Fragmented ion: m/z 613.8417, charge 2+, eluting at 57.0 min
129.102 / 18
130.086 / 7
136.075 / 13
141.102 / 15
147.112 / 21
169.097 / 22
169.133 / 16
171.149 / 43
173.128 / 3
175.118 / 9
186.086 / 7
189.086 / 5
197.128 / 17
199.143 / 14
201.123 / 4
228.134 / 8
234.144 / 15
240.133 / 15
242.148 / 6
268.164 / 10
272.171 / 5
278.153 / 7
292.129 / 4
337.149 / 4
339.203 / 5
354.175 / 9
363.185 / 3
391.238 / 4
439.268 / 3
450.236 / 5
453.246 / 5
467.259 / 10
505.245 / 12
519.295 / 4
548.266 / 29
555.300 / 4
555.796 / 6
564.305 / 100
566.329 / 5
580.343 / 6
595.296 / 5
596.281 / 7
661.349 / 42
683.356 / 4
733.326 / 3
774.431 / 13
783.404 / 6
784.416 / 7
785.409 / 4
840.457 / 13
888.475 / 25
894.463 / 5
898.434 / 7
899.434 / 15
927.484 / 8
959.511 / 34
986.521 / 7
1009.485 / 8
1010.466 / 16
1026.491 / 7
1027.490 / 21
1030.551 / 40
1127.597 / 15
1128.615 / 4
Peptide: VPAANILGQESK
Assignment confidence: 99%
Calculated monoisotopic mass: 1225.6667 Da
Mass error: +1.8 ppm
Matched intensity: 64%
Bond coverage: 10 of 11
Protein's organism: Cricetulus griseus
Measured neutral mass: 1225.669 Da
Order taken from the database: G8-Q9
Assigned peaks: 129.102 is y1-H2O, 130.086 is y1-NH3, 141.102 is int(PA-CO), 147.112 is y1, 169.097 is int(PA), 169.133 is a2, 186.086 is int(AN), 197.128 is b2, 228.134 is int(NI), 234.144 is y2, 240.133 is int(PAA), 268.164 is b3, 339.203 is b4, 354.175 is int(PAAN), 363.185 is y3, 453.246 is b5, 467.259 is int(PAANI), 548.266 is y5, 555.300 is y11-H2O^2, 555.796 is y11-NH3^2, 564.305 is y11^2, 566.329 is b6, 580.343 is int(PAANIL), 661.349 is y6, 774.431 is y7, 888.475 is y8, 959.511 is y9, 1030.551 is y10, 1127.597 is y11
Another precursor seems to contribute: VVQDTYQIMK, charge 2, m/z 612.82; its peaks: 199.143 is b2, 278.153 is y2, 391.238 is y3, 519.295 is y4, 783.404 is y6, 898.434 is y7, 1026.491 is y8

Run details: Organism: Cricetulus griseus. Sample conditions: strain: CHO-K1 (monoclonal antibody producing); material: cells; medium: SFM-II; treatment: temperature shift to 31 °C. Proteolysis was carried out with trypsin. Run on Orbitrap Eclipse, fragmented with HCD.